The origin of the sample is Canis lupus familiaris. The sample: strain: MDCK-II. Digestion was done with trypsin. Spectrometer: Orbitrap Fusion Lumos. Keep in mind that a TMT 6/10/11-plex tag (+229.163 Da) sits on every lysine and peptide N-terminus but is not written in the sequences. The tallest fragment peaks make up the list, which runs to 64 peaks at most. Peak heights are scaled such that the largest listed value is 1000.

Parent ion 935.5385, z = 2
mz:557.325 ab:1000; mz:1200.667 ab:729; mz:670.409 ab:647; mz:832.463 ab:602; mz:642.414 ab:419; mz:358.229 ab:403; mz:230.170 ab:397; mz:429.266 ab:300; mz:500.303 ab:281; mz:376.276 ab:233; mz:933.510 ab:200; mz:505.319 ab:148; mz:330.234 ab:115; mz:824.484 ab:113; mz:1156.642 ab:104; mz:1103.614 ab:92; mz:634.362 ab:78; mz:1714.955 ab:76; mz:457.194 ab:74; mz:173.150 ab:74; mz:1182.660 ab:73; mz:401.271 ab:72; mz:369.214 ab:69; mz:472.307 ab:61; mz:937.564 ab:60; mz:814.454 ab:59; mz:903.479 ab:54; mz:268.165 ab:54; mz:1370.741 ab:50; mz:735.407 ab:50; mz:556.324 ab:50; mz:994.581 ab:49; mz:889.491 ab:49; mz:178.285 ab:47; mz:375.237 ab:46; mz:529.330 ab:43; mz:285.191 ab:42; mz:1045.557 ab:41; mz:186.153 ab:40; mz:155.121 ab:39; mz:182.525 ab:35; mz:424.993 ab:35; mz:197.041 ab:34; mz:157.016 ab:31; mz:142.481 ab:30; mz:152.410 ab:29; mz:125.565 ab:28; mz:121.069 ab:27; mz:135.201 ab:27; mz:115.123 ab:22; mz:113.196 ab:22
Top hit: QAAGIPGITPTEEK (99%)
Modifications: only the fixed ones | Formula: C77[13C]8H142N18[15N]2O26 | Precursor error: +0.6 ppm | Explained intensity: 86% | Bonds covered: 13 of 13 | Observed mass: 1869.062 Da | Residues whose order the peaks leave open: none
What each peak is: [(230.170, "cleaved tag"), (268.165, "GIP internal"), (330.234, "a1"), (358.229, "b1"), (369.214, "PGIT internal"), (376.276, "y1"), (401.271, "a2"), (429.266, "b2"), (457.194, "PTEE internal"), (472.307, "a3"), (500.303, "b3"), (505.319, "y2"), (529.330, "a4"), (557.325, "b4"), (634.362, "y3"), (642.414, "a5"), (670.409, "b5"), (735.407, "y4"), (814.454, "y5-H2O"), (824.484, "b7"), (832.463, "y5"), (933.510, "y6"), (937.564, "b8"), (1103.614, "y8"), (1182.660, "y9-H2O"), (1200.667, "y9")]